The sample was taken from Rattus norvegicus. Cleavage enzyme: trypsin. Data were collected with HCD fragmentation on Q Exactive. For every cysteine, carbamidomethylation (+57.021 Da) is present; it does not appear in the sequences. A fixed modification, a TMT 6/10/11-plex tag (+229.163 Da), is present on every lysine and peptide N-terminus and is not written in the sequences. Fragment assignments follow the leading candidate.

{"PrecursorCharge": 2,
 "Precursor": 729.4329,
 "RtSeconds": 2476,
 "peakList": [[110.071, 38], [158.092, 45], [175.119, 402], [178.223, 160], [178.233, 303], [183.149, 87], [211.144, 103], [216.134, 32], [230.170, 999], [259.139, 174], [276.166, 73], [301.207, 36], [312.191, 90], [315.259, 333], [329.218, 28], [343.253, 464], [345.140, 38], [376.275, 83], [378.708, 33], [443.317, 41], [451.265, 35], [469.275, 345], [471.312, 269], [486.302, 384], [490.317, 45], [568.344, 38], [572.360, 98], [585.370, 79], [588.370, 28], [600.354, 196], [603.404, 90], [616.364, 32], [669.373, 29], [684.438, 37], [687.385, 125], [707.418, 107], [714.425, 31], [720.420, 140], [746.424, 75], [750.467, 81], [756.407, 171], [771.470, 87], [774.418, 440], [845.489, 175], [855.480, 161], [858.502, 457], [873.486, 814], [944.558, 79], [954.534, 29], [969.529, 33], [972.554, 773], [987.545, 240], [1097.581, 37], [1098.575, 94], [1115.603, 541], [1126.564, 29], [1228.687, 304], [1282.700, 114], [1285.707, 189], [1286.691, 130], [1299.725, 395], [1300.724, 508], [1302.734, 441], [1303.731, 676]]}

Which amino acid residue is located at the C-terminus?
R, arginine.

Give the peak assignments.
* 175.119 = y(1)
* 276.166 = y(2)
* 486.302 = y(4)
* 585.370 = y(5)
* 684.438 = y(6)
* 771.470 = y(7)
* 858.502 = y(8)
* 987.545 = y(9)
* 1115.603 = y(10)
* 343.253 = b(1)
* 471.312 = b(2)
* 600.354 = b(3)
* 687.385 = b(4)
* 774.418 = b(5)
* 873.486 = b(6)
* 972.554 = b(7)
* 158.092 = y(1)-NH3
* 259.139 = y(2)-NH3
* 469.275 = y(4)-NH3
* 568.344 = y(5)-NH3
* 969.529 = y(9)-H2O
* 1098.575 = y(10)-NH3
* 669.373 = b(4)-H2O
* 756.407 = b(5)-H2O
* 855.480 = b(6)-H2O
* 954.534 = b(7)-H2O
* 315.259 = a(1)
* 443.317 = a(2)
* 572.360 = a(3)
* 746.424 = a(5)
* 845.489 = a(6)
* 944.558 = a(7)
* 720.420 = prec-H2O²⁺
* 183.149 = internal PL-CO
* 211.144 = internal PL
* 312.191 = internal PLT
* 345.140 = internal QES
* 230.170 = cleaved tag

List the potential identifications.
LQESSVVPLTR
Confidence: 0.99
Next best: -

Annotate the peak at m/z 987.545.
For m/z 987.545, the assignment is y(9): the last 9 residues (ESSVVPLTR), charge 1+.

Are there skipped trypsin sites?
It has none.